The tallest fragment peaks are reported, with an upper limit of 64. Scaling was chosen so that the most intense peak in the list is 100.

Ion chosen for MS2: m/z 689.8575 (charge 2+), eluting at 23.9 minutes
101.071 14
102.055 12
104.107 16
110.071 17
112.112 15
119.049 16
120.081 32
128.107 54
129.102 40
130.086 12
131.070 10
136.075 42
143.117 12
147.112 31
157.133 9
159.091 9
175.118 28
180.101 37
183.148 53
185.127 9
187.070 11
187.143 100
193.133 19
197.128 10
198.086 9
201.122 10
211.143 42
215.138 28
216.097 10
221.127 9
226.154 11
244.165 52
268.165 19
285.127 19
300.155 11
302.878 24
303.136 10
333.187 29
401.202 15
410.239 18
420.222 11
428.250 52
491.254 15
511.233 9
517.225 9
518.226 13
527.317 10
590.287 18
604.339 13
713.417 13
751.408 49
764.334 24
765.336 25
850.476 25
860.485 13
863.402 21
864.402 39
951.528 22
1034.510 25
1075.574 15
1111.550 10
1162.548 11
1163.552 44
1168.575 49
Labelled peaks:
y1: 175.118
y3: 333.187
y5: 491.254
y6: 604.339
y7: 751.408
y8: 850.476
y9: 951.528
y10: 1111.550
y11: 1168.575
b2: 211.143
b3: 268.165
b2-H2O: 193.133
b5-H2O: 511.233
a1: 112.112
a2: 183.148
internal GAS-H2O: 198.086
internal GAS: 216.097
Imm-F: 120.081
Matches:
#1 (+26.02)-LAGC(+57.02)TVFITGASR (medium, 80%)
Measured neutral mass: 1377.700 Da

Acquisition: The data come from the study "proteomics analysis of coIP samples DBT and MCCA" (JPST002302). The sample derives from Mus musculus. Proteins were cut into peptides with trypsin. Recorded with HCD fragmentation (instrument: Q Exactive).